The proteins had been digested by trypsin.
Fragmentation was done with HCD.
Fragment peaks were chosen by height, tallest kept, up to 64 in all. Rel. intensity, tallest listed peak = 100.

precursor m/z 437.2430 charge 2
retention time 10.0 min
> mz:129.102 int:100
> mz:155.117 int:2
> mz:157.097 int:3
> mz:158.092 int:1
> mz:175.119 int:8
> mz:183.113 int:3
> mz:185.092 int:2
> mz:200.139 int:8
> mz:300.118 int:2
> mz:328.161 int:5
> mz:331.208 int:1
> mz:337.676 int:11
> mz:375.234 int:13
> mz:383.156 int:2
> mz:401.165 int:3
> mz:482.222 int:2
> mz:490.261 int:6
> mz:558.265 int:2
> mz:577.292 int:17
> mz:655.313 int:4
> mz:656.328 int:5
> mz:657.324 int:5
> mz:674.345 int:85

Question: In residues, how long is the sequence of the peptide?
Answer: 8 residues in total.

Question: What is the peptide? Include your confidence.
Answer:
#1 AKPSDTVR (confidence 99%)

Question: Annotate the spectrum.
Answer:
* 157.10 = int. PS-CO
* 158.09 = y1-NH3
* 175.12 = y1
* 183.11 = b2-NH3
* 185.09 = int. PS
* 200.14 = b2
* 300.12 = int. PSD
* 337.68 = y6^2+
* 375.23 = y3
* 401.17 = int. PSDT
* 482.22 = b5-NH3
* 490.26 = y4
* 577.29 = y5
* 656.33 = y6-H2O
* 657.32 = y6-NH3
* 674.35 = y6

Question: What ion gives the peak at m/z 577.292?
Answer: The peak at m/z 577.292 comes from y5, that is, the last 5 residues (SDTVR), charge 1+.

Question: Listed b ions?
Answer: b2.